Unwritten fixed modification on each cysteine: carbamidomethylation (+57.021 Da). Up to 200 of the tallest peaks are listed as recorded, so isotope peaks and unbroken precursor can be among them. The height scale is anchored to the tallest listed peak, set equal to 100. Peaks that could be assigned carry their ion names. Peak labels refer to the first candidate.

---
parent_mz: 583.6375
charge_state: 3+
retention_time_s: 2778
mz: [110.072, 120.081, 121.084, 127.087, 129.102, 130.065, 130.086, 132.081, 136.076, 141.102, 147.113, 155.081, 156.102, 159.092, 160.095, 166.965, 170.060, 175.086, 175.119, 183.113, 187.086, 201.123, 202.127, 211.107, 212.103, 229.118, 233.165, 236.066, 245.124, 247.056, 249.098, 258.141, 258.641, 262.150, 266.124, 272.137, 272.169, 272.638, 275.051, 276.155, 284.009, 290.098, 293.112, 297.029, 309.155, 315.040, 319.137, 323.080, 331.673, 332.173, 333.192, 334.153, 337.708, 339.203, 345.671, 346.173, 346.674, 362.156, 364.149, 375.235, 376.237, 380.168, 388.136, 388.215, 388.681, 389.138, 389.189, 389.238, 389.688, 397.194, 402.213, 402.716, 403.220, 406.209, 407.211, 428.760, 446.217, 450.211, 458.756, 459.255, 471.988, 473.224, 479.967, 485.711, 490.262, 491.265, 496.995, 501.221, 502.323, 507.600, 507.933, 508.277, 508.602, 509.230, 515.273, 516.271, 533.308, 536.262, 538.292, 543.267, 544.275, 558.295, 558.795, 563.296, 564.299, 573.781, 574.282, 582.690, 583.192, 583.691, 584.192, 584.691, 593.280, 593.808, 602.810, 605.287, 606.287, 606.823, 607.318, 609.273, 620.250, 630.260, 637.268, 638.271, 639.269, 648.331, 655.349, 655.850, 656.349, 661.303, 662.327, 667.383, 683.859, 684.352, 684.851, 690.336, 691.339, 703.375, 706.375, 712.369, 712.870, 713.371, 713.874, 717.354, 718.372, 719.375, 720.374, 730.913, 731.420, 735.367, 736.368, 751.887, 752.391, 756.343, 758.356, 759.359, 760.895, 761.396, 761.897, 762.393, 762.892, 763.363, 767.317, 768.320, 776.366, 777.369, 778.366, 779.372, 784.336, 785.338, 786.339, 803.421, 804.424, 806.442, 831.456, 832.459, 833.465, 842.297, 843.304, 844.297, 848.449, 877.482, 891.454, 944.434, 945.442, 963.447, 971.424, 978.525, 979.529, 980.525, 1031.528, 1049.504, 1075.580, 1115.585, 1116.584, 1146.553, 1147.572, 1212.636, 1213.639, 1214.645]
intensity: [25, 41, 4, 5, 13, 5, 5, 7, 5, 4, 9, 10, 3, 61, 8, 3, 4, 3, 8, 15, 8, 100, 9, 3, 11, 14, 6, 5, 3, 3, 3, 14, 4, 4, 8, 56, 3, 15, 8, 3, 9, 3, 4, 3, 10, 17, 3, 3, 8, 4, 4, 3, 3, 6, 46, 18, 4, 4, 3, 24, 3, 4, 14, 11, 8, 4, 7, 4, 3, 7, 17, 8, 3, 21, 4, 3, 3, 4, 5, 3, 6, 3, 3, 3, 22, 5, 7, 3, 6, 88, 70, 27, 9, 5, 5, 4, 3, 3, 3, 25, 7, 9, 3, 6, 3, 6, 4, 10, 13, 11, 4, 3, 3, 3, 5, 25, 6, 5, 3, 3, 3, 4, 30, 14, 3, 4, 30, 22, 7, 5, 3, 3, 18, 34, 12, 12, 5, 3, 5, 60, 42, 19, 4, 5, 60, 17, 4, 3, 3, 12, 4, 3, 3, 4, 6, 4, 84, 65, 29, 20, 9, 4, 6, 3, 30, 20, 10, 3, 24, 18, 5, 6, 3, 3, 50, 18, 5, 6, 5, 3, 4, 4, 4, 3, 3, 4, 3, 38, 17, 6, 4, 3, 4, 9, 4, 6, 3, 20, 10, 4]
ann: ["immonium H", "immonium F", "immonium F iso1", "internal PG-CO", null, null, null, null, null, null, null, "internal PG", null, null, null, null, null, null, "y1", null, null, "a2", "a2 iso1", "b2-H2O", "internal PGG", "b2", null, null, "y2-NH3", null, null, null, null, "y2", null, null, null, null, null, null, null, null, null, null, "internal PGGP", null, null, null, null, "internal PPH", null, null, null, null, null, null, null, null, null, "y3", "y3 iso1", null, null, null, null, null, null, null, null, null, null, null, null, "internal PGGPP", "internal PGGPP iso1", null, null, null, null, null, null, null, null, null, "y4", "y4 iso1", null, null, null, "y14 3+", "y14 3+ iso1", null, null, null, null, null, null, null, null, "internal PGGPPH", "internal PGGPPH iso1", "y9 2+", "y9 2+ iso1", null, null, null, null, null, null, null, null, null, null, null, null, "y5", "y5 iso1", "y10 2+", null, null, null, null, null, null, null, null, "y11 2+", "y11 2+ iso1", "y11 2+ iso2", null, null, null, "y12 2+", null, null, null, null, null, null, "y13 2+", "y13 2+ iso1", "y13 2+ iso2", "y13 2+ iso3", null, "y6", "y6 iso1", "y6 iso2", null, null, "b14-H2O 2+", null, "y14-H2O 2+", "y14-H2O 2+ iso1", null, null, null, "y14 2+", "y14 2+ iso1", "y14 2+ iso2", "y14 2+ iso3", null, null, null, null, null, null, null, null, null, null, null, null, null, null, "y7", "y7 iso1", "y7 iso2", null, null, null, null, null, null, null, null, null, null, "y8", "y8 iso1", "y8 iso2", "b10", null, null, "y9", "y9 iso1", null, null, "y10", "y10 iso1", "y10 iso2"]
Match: DLPGGPPHFILDDISR [99%]
Modifications: none | Formula: C79H121N21O24 | Precursor error: +0.8 ppm | Intensity explained: 54% | Backbone bonds with an ion: 14 of 15 | Protein: Calpain-13 (CAPN13, Q6MZZ7) | Protein positions: 67-82 | Species: Homo sapiens

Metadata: Derived from Homo sapiens. Fragmentation was done with HCD.